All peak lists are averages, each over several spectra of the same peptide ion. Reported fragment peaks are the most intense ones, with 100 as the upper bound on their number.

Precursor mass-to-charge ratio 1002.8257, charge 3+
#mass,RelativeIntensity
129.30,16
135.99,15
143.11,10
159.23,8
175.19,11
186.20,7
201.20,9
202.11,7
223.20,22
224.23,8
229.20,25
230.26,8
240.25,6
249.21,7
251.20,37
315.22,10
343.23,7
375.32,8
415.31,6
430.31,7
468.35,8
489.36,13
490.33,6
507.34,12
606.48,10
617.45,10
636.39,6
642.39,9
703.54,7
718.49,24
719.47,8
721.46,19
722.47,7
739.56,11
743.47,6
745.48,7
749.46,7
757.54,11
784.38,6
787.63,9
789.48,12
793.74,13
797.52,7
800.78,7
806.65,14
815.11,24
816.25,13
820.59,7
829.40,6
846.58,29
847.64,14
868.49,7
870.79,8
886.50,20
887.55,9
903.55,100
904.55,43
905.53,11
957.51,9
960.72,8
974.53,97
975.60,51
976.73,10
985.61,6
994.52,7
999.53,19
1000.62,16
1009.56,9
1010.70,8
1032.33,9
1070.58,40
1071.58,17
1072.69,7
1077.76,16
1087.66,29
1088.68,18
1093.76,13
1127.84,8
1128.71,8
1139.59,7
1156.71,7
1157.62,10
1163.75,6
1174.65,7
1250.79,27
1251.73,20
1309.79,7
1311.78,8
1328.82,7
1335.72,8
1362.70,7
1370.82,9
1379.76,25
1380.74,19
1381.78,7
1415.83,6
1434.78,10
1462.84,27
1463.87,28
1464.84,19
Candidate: HLPMYDELASK(+42.01)SNVEYIAGGATQNSIR, probability 0.99
Modified residues: acetylation on K11
Molecular formula: C130H204N36O44S
Theoretical neutral mass: 3005.4553 Da
Cleavages seen: 19 of 26
Annotated peaks:
  175.19 y1
  375.32 y3
  489.36 y4
  617.45 y5
  718.49 y6
  789.48 y7
  846.58 y8
  903.55 y9
  974.53 y10
  1087.66 y11
  1379.76 y13
  251.20 b2
  240.25 b4(2+)
  642.39 b5
  757.54 b6
  886.50 b7
  999.53 b8
  1070.58 b9
  1157.62 b10
  829.40 y8-NH3
  1362.70 y13-NH3
  868.49 b7-H2O
  1139.59 b10-H2O
  1309.79 b11-H2O
  223.20 a2
  957.51 y10-NH3 or y26(3+)
  1250.79 y12 or b23-H2O(2+)
  719.47 y6+i
  847.64 y8+i
  887.55 b7+i
  904.55 y9+i
  975.60 y10+i
  1071.58 b9+i
  1088.68 y11+i
  1380.74 y13+i

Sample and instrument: The sample was sourced from Zea mays. Note that fragmentation was by HCD. Expect fragment mass errors of up to 0.5 m/z.